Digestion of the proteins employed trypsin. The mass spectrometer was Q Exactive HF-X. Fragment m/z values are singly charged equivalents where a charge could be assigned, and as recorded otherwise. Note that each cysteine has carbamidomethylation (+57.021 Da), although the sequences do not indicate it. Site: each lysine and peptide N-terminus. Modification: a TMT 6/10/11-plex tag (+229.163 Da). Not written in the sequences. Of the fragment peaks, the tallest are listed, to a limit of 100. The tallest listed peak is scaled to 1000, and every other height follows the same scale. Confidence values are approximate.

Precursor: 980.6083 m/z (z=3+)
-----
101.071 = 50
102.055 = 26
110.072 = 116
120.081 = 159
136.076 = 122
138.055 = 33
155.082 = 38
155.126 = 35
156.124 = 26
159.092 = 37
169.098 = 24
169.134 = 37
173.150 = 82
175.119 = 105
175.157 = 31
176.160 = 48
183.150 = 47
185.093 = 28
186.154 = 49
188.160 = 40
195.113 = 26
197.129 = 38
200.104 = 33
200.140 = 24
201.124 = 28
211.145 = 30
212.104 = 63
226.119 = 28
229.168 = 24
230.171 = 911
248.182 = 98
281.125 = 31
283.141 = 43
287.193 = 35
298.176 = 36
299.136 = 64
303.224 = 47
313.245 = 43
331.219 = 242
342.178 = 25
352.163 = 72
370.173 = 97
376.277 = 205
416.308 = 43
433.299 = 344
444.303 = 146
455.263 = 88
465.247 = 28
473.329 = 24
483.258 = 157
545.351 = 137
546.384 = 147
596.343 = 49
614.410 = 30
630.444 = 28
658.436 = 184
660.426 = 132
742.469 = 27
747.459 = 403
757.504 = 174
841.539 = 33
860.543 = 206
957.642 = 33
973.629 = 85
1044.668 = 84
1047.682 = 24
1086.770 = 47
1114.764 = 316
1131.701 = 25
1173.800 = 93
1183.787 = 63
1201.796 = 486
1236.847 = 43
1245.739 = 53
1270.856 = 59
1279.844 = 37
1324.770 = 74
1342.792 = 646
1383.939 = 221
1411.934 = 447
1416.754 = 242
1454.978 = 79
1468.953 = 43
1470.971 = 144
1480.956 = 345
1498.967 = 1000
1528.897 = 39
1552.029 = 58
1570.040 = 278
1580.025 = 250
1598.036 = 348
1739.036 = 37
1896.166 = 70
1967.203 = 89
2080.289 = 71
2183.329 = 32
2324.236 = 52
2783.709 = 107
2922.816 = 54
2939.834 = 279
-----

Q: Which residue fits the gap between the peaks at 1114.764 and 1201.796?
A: Observed difference: 87.032. Matching residue: serine (S). Residue mass: 87.032.

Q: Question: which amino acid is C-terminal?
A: Lysine (K).

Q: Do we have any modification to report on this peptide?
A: Nope.

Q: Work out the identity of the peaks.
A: {"155.082": "PG internal", "169.134": "VP-CO internal", "183.150": "PI-CO internal", "185.093": "SP internal", "197.129": "VP internal", "201.124": "IS internal", "211.145": "PI internal", "212.104": "PGG internal", "230.171": "intact tag", "298.176": "SPI internal", "299.136": "PGGS internal", "303.224": "a1+", "331.219": "b1+", "370.173": "PGGSA internal", "376.277": "y1+", "416.308": "a2+", "433.299": "y2+", "444.303": "b2+", "483.258": "PGGSAL internal", "545.351": "b3+", "546.384": "y3+", "630.444": "a4+", "658.436": "b4+", "660.426": "y4+", "747.459": "y5+", "757.504": "b5+", "860.543": "y6+", "973.629": "y7+", "1044.668": "y8+", "1086.770": "a6+", "1114.764": "b6+", "1131.701": "y9+", "1173.800": "a7+", "1183.787": "b7-H2O+", "1201.796": "b7+", "1245.739": "y11+", "1342.792": "y12+", "1383.939": "a9+", "1411.934": "b9+", "1470.971": "a10+", "1480.956": "b10-H2O+", "1498.967": "b10+", "1528.897": "y14+", "1570.040": "a11+", "1580.025": "b11-H2O+", "1598.036": "b11+", "1739.036": "y16+", "1896.166": "b15+", "1967.203": "b16+", "2080.289": "b17+", "2183.329": "y18+", "2939.834": "parent+"}

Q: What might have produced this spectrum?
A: TITLVKSPISVPGGSALISNLGK - high

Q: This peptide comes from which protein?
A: Host cell factor 1 (HCFC1, P51610), residues 660 to 682.